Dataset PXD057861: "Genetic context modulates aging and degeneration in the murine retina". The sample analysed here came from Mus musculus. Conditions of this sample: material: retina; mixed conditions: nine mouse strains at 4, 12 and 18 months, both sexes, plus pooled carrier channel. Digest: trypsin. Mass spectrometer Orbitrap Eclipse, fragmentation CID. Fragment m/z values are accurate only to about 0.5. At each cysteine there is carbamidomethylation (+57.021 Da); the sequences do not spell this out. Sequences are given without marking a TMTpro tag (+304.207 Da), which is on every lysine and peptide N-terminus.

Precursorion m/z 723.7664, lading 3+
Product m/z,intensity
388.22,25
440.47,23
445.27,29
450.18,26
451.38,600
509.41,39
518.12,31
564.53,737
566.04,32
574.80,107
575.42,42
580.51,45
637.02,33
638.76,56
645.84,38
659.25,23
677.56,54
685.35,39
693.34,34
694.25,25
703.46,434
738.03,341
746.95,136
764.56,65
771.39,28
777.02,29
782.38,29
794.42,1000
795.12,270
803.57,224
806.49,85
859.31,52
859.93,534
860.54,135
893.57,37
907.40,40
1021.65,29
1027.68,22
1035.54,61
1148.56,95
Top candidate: AMSVLTQLQESLLK (confidence 0.99)
PTMs: only the fixed ones | Elemental formula: C84[13C]14H171N19[15N]4O28S | Calculated mass: 2168.2736 Da | Mass error: +1.7 ppm | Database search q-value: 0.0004 | Measured neutral mass: 2168.277 Da | Residues the ladder does not order: A1-V4
Fragment assignments:
  794.42 b12-18^2+
  564.53 y2
  451.38 y1
  859.93 b13^2+
  703.46 b10^2+
  738.03 b11-18^2+
  803.57 b12^2+
  746.95 b11^2+
  574.80 b8^2+
  1148.56 b8
  806.49 b5
  764.56 y4
  1035.54 b7
  677.56 y3
  907.40 b6
  509.41 b7-18^2+
  893.57 y5
  693.34 b4
  1021.65 y6